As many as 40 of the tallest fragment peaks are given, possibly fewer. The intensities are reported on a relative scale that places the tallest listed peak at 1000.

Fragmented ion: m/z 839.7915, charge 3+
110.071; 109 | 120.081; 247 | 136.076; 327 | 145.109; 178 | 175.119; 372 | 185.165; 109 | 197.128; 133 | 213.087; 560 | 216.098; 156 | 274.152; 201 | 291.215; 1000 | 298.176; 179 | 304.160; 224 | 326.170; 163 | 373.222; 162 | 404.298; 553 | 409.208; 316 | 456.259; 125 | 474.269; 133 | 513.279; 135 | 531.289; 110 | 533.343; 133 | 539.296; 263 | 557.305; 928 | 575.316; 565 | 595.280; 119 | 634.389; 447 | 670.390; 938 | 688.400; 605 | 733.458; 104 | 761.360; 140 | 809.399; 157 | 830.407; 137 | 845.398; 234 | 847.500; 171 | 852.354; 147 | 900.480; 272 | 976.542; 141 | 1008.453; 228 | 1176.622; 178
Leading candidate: (itraq4)-EVTTIPDITNIAEENVTEIK(itraq4)
Conf.: 99%
Runners-up: none
Theoretical neutral mass: 2516.3465 Da | Backbone bonds with an ion: 14 of 19 | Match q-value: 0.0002 | Organism: Mus musculus | Stretches of unproven order: P6-D7, I8-I11, A12-E13
Labelled peaks: [(145.11, "tag ion"), (213.09, "internal PD"), (216.10, "internal TN"), (274.15, "b1"), (291.22, "y1"), (326.17, "internal IPD"), (373.22, "b2"), (404.30, "y2"), (456.26, "b3-H2O"), (474.27, "b3"), (533.34, "y3"), (557.31, "b4-H2O"), (575.32, "b4"), (634.39, "y4"), (670.39, "b5-H2O"), (688.40, "b5"), (733.46, "y5"), (847.50, "y6"), (900.48, "b7"), (976.54, "y7"), (1176.62, "y9")]

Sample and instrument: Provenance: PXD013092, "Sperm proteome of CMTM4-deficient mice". Sample organism: Mus musculus. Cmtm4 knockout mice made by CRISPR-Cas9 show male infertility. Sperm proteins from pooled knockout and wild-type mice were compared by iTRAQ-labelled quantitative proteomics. Conditions of this sample: material: sperm; itraq mix: Cmtm4 knockout and wild type. Cleavage enzyme: trypsin. Acquired on Q Exactive.